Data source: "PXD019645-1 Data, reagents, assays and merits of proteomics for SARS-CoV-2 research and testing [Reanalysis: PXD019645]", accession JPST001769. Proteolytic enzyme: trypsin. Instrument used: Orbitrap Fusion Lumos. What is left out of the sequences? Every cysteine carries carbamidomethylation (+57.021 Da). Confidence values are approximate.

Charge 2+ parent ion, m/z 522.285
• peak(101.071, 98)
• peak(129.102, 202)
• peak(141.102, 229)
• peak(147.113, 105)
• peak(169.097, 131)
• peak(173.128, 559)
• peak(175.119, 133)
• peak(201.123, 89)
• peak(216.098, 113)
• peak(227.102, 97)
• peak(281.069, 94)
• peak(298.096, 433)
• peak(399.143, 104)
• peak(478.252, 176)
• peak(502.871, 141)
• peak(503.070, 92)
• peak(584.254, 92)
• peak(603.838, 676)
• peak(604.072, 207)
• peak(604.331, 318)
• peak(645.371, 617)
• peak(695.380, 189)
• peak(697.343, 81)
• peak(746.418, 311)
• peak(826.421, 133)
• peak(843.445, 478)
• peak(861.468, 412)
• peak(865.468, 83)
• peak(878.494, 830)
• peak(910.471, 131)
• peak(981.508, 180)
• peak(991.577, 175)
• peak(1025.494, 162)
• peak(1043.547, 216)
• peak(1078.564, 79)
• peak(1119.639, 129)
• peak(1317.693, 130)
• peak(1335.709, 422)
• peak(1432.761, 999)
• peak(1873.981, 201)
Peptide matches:
- TVNNHAFLK (prob. 0.90)
Molecular formula: C47H74N14O13; Bond coverage: 2 of 8; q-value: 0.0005; Residues whose order the peaks leave open: T1-V2, N3-L8
Matched peaks:
129.102	y1-H2O
147.113	y1
173.128	a2
201.123	b2
826.421	y7-NH3
843.445	y7